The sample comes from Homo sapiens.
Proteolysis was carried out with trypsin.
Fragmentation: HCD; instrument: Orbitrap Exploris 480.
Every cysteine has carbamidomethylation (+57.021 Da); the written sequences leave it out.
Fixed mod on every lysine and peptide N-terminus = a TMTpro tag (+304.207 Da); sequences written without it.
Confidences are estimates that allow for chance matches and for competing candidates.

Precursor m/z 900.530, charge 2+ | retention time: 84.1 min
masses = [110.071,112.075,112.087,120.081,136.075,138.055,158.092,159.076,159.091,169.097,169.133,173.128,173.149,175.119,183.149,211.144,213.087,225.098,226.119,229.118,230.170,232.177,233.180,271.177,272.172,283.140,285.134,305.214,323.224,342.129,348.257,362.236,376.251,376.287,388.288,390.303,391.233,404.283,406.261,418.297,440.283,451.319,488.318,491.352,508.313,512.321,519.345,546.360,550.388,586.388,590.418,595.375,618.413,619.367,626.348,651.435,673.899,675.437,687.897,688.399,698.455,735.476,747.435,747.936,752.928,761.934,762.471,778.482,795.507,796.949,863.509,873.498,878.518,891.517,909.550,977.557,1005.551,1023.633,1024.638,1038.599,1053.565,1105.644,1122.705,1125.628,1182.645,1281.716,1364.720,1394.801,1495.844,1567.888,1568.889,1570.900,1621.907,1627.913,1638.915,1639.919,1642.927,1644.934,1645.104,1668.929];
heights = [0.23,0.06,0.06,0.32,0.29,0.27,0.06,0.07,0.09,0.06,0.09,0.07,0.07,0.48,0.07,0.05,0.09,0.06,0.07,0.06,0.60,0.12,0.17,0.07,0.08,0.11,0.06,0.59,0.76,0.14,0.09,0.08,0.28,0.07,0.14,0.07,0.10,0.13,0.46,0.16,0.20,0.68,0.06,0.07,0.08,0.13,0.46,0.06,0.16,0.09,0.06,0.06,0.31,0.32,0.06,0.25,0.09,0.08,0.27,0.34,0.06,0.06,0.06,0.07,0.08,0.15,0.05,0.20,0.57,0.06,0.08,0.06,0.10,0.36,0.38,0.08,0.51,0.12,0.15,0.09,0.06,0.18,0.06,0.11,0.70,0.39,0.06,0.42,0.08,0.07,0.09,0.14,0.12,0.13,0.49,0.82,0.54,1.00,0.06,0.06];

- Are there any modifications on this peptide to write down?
  Modifications to report: none.

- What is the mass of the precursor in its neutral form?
  1799.045 Da. Working: subtract the proton mass 1.00728 from the m/z, then multiply by 2.

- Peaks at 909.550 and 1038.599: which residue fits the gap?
  The distance between the peaks is 129.049, which fits the residue mass of glutamate (E), 129.043.

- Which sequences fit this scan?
  TLVGSENPPLTVIR
Assignment confidence: confident
Could also be: -

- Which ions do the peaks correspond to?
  [(175.12, "y_1+"), (488.32, "y_4+"), (698.46, "y_6+"), (795.51, "y_7+"), (909.55, "y_8+"), (1038.60, "y_9+"), (1125.63, "y_10+"), (1182.65, "y_11+"), (1281.72, "y_12+"), (1394.80, "y_13+"), (406.26, "b_1+"), (519.35, "b_2+"), (618.41, "b_3+"), (675.44, "b_4+"), (762.47, "b_5+"), (891.52, "b_6+"), (1005.55, "b_7+"), (158.09, "y_1-NH3+"), (271.18, "y_2-NH3+"), (778.48, "y_7-NH3+"), (873.50, "b_6-H2O+"), (491.35, "a_2+"), (590.42, "a_3+"), (863.51, "a_6+"), (977.56, "a_7+"), (508.31, "internal PPLTV"), (112.09, "Imm-R-NH3"), (305.21, "whole tag")]

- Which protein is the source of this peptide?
  Ras GTPase-activating-like protein IQGAP2 (IQGAP2, Q13576), residues 772 to 785.

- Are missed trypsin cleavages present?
  None.

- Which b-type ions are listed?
  b1, b2, b3, b4, b5, b6 and b7.